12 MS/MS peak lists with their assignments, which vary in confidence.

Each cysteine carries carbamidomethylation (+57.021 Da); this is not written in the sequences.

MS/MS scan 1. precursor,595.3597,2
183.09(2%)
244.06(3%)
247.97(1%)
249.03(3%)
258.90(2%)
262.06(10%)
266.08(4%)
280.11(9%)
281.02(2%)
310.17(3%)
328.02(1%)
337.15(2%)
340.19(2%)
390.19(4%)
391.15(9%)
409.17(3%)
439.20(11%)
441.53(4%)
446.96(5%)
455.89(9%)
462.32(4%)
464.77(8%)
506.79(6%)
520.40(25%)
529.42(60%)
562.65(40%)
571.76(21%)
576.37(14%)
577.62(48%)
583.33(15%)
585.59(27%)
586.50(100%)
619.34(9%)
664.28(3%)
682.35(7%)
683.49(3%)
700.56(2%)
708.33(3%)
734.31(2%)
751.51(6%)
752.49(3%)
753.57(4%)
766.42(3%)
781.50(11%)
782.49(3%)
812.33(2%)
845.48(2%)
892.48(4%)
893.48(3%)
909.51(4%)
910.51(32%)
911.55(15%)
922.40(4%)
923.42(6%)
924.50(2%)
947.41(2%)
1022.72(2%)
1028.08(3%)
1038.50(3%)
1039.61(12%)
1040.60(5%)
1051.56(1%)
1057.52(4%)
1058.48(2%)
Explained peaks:
- y_2 +EK[Label:2H(4)], 280.11
- y_3 +E, 409.17
- y_5 +PL, 619.34
- y_6 +K[Label:2H(4)], 751.51
- b_2 +R[Label:13C(6)]F, 310.17
- b_3 +E, 439.20
- b_6 +K[Label:2H(4)]PL, 781.50
- b_7 +E, 910.51
- b_7^2, 455.89
- b_8 +E, 1039.61
- b_8^2, 520.40
- b_7-H2O, 892.48
- a_6, 753.57
- y_4^2 or y_2-H2O, 262.06
- y_3-H2O or b_6^2, 391.15
- p-H2O^2, 586.50
- y_6 M+1, 752.49
- b_6 M+1, 782.49
- b_7 M+1, 911.55
- b_8 M+1, 1040.60
First choice: R[Label:13C(6)]FEK[Label:2H(4)]PLEEK[Label:2H(4)], probability 99%
Bond coverage: 6 of 8
Protein's organism: Homo sapiens
Observed mass: 1188.705 Da

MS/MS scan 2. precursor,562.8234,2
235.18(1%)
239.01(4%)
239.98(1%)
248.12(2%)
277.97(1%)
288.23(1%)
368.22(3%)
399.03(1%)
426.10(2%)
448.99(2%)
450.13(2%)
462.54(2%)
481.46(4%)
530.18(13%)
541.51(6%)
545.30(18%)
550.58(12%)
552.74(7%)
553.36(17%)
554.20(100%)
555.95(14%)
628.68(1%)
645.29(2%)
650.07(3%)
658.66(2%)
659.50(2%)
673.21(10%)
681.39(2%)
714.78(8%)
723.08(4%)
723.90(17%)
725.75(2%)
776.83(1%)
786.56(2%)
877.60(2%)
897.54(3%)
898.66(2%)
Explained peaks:
- y_4, 481.46
- y_6 +AE, 681.39
- y_8 +TD, 897.54
- p-H2O^2, 554.20
- y_8 M+1, 898.66
First choice: QVTDAETK[Label:2H(4)]PK[Label:2H(4)], probability 60%
Observed mass: 1123.632 Da

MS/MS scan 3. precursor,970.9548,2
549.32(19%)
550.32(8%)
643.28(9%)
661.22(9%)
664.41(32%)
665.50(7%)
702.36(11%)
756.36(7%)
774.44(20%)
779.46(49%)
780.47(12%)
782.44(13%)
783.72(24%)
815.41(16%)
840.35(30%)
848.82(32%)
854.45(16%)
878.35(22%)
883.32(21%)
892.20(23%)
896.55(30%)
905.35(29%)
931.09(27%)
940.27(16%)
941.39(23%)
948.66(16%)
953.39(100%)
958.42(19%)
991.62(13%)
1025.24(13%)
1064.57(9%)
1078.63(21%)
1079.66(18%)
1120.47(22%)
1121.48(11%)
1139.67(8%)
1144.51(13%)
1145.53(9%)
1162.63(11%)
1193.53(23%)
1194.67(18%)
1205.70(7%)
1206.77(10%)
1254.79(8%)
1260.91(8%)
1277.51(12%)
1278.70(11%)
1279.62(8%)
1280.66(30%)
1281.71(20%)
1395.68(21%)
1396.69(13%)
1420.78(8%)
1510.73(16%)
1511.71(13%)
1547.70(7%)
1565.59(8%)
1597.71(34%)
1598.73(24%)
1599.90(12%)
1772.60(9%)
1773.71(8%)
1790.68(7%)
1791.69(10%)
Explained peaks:
- y_5, 549.32
- y_6 +D, 664.41
- y_7 +D, 779.46
- y_9 +IW, 1078.63
- y_10 +D, 1193.53
- y_11 +S, 1280.66
- y_12 +D, 1395.68
- y_13 +D, 1510.73
- y_13^2, 756.36
- y_14 +S, 1597.71
- y_16^2 +GQ, 892.20
- b_7, 661.22
- b_12, 1277.51
- b_17, 1790.68
- b_7-H2O, 643.28
- b_10-H2O, 958.42
- b_11-H2O, 1144.51
- b_15-NH3, 1547.70
- y_5 M+1, 550.32
- y_6 M+1, 665.50
- y_7 M+1, 780.47
- y_9 M+1, 1079.66
- b_11-H2O M+1, 1145.53
- y_10 M+1, 1194.67
- b_12 M+1, 1278.70
- y_11 M+1, 1281.71
- y_12 M+1, 1396.69
- y_13 M+1, 1511.71
- y_14 M+1, 1598.73
- b_17 M+1, 1791.69
First choice: GTGQSDDSDIWDDTALIK[Label:2H(4)], probability 99%
Bond coverage: 11 of 17
Protein's organism: Homo sapiens
Observed mass: 1939.895 Da

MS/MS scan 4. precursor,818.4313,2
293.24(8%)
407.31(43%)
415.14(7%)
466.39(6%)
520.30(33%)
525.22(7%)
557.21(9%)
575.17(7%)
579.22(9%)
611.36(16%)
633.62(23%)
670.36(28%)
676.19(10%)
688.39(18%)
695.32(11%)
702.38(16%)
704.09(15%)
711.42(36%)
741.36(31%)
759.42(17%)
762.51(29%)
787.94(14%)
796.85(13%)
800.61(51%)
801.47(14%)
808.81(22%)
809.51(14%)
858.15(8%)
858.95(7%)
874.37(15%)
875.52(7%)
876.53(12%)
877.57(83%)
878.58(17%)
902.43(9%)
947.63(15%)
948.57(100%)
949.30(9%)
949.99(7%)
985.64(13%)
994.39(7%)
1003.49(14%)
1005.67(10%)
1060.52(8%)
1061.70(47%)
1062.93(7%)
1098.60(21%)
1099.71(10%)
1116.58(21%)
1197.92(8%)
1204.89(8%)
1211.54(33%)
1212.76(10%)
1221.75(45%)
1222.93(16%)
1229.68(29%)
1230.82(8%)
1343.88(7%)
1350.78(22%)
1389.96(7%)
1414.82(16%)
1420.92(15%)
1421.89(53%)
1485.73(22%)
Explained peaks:
- y_3 +AAK[Label:2H(4)], 293.24
- y_4 +N, 407.31
- y_5 +I, 520.30
- y_6 +L, 633.62
- y_7 +E, 762.51
- y_8 +D, 877.57
- y_9 +A, 948.57
- y_10 +L, 1061.70
- y_11 +C, 1221.75
- y_11^2, 611.36
- y_12 +E, 1350.78
- y_12^2, 676.19
- y_13 +A, 1421.89
- y_13^2, 711.42
- b_4, 415.14
- b_5 +C, 575.17
- b_6 +L, 688.39
- b_7 +A, 759.42
- b_8 +D, 874.37
- b_9 +E, 1003.49
- b_10 +L, 1116.58
- b_11 +I, 1229.68
- b_12 +N, 1343.88
- b_13 +A, 1414.82
- b_14 +A, 1485.73
- y_13-H2O^2, 702.38
- b_5-H2O, 557.21
- b_6-H2O, 670.36
- b_7-H2O, 741.36
- b_10-H2O, 1098.60
- p-H2O^2, 809.51
- b_8 M+1, 875.52
- y_8 M+1, 878.58
- b_10-H2O M+1, 1099.71
- y_11 M+1, 1222.93
- b_11 M+1, 1230.82
First choice: TIAECLADELINAAK[Label:2H(4)], probability 99%
Bond coverage: 13 of 14
Protein's organism: Homo sapiens
Observed mass: 1634.848 Da

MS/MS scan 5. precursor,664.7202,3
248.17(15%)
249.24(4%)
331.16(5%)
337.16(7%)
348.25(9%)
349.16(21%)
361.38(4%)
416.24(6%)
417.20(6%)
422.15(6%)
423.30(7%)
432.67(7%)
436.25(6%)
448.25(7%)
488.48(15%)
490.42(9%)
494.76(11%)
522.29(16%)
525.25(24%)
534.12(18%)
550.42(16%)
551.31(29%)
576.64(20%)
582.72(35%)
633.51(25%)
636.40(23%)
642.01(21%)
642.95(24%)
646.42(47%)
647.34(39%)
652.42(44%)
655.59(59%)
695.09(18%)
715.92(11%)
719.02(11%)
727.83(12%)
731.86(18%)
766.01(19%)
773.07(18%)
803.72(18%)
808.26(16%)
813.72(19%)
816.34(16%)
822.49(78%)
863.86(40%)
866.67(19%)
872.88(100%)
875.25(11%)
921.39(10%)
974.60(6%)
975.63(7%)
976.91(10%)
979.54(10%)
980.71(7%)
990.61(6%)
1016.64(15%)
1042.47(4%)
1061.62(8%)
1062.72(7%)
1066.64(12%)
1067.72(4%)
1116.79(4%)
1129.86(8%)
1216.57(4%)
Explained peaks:
- y_2 +PK[Label:2H(4)], 248.17
- y_5 +QVT, 576.64
- y_8 +SLS, 863.86
- y_8^2, 432.67
- y_9 +I, 976.91
- b_9, 1016.64
- b_10 +I, 1129.86
- b_14^2, 773.07
- b_15^2 +V, 822.49
- b_16^2 +T, 872.88
- b_6-H2O, 655.59
- b_15-H2O^2, 813.72
First choice: AK[Label:2H(4)]NEILDEVISLSQVTPK[Label:2H(4)], probability 99%
Bond coverage: 6 of 17
Protein's organism: Homo sapiens
Observed mass: 1991.139 Da

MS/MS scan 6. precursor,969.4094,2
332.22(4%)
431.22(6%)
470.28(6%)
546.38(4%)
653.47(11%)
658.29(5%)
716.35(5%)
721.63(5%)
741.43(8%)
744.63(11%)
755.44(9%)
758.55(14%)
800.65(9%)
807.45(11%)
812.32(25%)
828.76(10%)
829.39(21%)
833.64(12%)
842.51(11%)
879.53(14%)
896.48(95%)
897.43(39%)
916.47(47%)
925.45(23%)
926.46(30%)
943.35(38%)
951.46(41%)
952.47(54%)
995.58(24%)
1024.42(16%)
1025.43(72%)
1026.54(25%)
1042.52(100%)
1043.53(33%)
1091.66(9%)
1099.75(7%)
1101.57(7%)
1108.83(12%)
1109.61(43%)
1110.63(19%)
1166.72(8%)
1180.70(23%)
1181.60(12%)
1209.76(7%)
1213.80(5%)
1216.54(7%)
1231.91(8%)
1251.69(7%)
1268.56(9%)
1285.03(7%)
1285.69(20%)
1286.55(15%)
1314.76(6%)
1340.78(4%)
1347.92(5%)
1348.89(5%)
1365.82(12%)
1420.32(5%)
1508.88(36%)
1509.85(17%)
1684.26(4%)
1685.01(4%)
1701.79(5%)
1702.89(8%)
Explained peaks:
- y_6, 653.47
- y_8 +GW, 896.48
- y_9 +V, 995.58
- y_10 +N, 1109.61
- y_11 +A, 1180.70
- y_12 +A, 1251.69
- y_13 +N, 1365.82
- b_6, 758.55
- b_7 +A, 829.39
- b_8 +N, 943.35
- b_9 +V, 1042.52
- b_11 +GW, 1285.69
- b_15, 1701.79
- y_8-NH3, 879.53
- y_10-H2O, 1091.66
- b_6-NH3, 741.43
- b_7-NH3, 812.32
- b_8-H2O, 925.45
- b_8-NH3, 926.46
- b_11-NH3, 1268.56
- y_8 M+1, 897.43
- b_9 M+1, 1043.53
- y_10 M+1, 1110.63
- y_11 M+1, 1181.60
- b_11 M+1, 1286.55
First choice: YYDMNAANVGWNNSTFA, probability 99%
Bond coverage: 8 of 16
Protein's organism: Homo sapiens
Observed mass: 1936.804 Da

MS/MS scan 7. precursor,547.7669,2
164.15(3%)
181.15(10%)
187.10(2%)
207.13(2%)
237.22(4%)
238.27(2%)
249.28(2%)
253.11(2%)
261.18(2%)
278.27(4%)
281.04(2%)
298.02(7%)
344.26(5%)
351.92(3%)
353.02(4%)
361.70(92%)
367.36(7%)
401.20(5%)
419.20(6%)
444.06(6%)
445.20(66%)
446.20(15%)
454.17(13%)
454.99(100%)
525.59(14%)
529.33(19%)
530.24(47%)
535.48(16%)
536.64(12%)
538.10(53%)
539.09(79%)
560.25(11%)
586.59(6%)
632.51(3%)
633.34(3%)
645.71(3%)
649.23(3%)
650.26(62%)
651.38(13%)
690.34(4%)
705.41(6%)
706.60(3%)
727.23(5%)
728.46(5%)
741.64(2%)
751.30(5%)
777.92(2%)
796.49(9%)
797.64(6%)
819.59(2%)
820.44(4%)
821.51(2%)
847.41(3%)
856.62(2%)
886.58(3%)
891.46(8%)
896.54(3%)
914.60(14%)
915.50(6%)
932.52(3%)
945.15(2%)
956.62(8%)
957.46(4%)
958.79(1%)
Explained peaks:
- y_1 +R[Label:13C(6)], 181.15
- y_2 +Y, 344.26
- y_3 +T, 445.20
- y_4 +D, 560.25
- y_5^2 +R[Label:13C(6)], 361.70
- y_6^2 +D, 419.20
- y_7^2 +A, 454.99
- b_2 +GE, 187.10
- b_6, 650.26
- b_7 +T, 751.30
- y_1-NH3, 164.15
- y_5-NH3, 705.41
- y_6-NH3, 820.44
- y_7-NH3, 891.46
- b_6-NH3, 633.34
- p-H2O^2, 539.09
- y_3 M+1, 446.20
- b_6 M+1, 651.38
- y_5-NH3 M+1, 706.60
- y_6-NH3 M+1, 821.51
First choice: GEADR[Label:13C(6)]DTYR[Label:13C(6)], probability 99%
Bond coverage: 7 of 8
Protein's organism: Homo sapiens
Observed mass: 1093.519 Da

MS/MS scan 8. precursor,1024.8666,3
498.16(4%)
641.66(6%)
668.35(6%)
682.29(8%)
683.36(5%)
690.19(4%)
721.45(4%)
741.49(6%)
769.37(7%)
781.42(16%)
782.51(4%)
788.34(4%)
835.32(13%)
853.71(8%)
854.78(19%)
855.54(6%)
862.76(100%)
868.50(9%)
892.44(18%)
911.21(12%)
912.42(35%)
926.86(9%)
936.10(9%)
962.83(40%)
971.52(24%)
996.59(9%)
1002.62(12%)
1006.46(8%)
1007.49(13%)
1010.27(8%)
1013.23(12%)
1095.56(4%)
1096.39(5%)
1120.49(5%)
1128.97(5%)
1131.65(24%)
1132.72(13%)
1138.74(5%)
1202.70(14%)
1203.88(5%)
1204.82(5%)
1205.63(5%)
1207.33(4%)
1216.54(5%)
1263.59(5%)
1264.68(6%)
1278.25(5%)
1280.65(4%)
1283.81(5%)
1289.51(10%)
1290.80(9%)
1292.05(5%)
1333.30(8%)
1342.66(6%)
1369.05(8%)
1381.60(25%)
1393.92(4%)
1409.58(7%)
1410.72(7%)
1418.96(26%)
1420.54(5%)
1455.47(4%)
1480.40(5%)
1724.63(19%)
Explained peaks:
- y_7, 721.45
- y_11, 1131.65
- y_12 +A, 1202.70
- y_23^2, 1216.54
- b_11, 1263.59
- b_12 +F, 1410.72
- b_13^2 +A, 741.49
- b_16^2 +SNT, 892.44
- b_17^2 +S, 936.10
- b_18^2 +A, 971.52
- b_25^2, 1333.30
- b_26^2 +A, 1369.05
- b_8-H2O, 835.32
- b_17-H2O^2, 926.86
- b_18-H2O^2 or b_18-NH3^2, 962.83
- y_11 M+1, 1132.72
- y_12 M+1, 1203.88
First choice: EVEAVIPDHCIFASNTSALPISEIAAVSK[Label:2H(4)], probability 90%
Bond coverage: 10 of 28
Protein's organism: Homo sapiens
Observed mass: 3071.578 Da

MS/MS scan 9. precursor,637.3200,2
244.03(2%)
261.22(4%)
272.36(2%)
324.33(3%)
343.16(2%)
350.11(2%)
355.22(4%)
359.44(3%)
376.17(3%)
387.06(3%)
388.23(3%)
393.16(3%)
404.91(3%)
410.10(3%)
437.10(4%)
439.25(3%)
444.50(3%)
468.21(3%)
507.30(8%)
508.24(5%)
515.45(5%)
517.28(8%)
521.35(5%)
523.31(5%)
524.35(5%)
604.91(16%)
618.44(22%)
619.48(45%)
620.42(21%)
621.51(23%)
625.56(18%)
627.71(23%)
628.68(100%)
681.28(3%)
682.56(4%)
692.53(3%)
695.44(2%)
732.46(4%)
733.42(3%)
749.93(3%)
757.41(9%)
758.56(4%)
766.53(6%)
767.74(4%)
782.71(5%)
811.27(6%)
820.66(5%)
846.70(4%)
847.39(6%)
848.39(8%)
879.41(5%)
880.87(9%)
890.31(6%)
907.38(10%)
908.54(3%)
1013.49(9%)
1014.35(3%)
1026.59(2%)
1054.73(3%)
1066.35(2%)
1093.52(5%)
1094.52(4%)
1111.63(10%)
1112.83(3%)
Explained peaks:
- y_6, 757.41
- y_10, 1111.63
- b_4, 388.23
- b_5 +E, 517.28
- b_7 +ES, 733.42
- b_9 +SS, 907.38
- y_4-H2O, 523.31
- y_4-NH3, 524.35
- a_6, 618.44
- a_9, 879.41
- p-H2O^2, 628.68
- y_6 M+1, 758.56
- b_9 M+1, 908.54
- y_10 M+1, 1112.83
First choice: R[Label:13C(6)]GPAEESSSWR[Label:13C(6)], probability 99%
Bond coverage: 5 of 10
Protein's organism: Homo sapiens
Observed mass: 1272.625 Da

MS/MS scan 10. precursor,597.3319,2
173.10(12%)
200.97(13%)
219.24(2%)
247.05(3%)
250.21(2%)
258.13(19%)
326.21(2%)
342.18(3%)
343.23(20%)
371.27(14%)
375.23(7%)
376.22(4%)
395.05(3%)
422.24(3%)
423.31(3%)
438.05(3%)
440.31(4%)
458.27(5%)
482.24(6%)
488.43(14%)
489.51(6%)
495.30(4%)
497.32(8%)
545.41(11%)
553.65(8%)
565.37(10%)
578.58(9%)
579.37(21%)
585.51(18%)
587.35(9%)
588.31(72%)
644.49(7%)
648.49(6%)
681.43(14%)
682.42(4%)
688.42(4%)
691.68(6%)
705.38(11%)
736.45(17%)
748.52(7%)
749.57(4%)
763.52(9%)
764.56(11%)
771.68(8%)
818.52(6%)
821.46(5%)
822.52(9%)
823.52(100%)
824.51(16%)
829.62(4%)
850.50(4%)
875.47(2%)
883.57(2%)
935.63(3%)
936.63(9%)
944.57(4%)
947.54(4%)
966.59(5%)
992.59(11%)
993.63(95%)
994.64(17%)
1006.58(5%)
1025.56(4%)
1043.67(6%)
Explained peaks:
- y_2 +VK[Label:2H(4)], 250.21
- y_6, 736.45
- y_7 +S, 823.52
- y_8 +L, 936.63
- y_9 +G, 993.63
- y_9^2, 497.32
- b_3 +SLG, 258.13
- b_4 +L, 371.27
- b_5 +S, 458.27
- b_9, 944.57
- b_10 +V, 1043.67
- y_9-H2O^2, 488.43
- b_5-H2O, 440.31
- b_10-H2O, 1025.56
- a_2, 173.10
- a_4, 343.23
- p-H2O^2, 588.31
- y_7 M+1, 824.51
- y_9 M+1, 994.64
First choice: SLGLSDEEIVK[Label:2H(4)], probability 99%
Bond coverage: 6 of 10
Protein's organism: Homo sapiens
Observed mass: 1192.649 Da

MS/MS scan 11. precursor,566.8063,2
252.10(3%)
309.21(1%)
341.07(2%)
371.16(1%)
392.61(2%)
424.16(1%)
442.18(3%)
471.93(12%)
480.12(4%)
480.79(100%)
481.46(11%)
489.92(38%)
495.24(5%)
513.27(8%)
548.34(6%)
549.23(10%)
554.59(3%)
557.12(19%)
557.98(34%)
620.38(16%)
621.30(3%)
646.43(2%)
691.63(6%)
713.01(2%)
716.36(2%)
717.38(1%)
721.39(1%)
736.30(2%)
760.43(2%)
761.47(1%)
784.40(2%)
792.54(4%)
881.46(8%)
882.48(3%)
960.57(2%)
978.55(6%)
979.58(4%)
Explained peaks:
- y_6, 620.38
- y_8 +TA, 792.54
- y_10 +PA, 960.57
- y_10^2, 480.79
- b_4, 341.07
- b_5 +T, 442.18
- b_6 +A, 513.27
- y_10-H2O^2, 471.93
- b_3-H2O, 252.10
- b_6-H2O, 495.24
- p-H2O^2, 557.98
- y_6 M+1, 621.30
First choice: ATPATAPGTSPR[Label:13C(6)], probability 85%
Bond coverage: 4 of 11
Protein's organism: Homo sapiens
Observed mass: 1131.598 Da

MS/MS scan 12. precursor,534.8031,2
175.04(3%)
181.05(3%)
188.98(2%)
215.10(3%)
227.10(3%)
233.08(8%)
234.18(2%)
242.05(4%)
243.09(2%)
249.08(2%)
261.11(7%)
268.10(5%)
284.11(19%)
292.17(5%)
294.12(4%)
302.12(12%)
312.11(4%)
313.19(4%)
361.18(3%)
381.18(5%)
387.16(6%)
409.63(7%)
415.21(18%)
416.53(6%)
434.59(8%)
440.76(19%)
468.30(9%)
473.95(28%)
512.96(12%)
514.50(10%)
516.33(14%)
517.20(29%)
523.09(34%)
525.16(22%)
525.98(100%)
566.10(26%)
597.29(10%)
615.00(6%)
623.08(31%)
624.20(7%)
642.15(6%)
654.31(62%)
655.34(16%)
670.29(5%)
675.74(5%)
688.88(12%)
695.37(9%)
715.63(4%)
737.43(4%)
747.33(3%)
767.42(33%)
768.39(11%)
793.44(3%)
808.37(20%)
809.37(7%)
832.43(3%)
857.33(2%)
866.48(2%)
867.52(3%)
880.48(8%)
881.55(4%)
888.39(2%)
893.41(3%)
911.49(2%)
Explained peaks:
- y_1 +R[Label:13C(6)], 181.05
- y_2 +S, 268.10
- y_3 +I, 381.18
- y_4 +S, 468.30
- y_5 +E, 597.29
- y_6 +G, 654.31
- y_7 +I, 767.42
- y_8 +I, 880.48
- y_8^2, 440.76
- b_2 +ST, 188.98
- b_3 +I, 302.12
- b_4 +I, 415.21
- b_9, 888.39
- b_3-H2O, 284.11
- b_7-H2O, 670.29
- a_4, 387.16
- p-H2O^2, 525.98
- y_6 M+1, 655.34
- y_7 M+1, 768.39
- y_8 M+1, 881.55
First choice: STIIGESISR[Label:13C(6)], probability 99%
Bond coverage: 8 of 9
Protein's organism: Homo sapiens
Observed mass: 1067.592 Da

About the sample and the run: The sample was prepared from Homo sapiens. The peptides result from digestion with trypsin. Data acquired on LTQ Orbitrap Elite. Fragment m/z values are accurate only to about 0.5.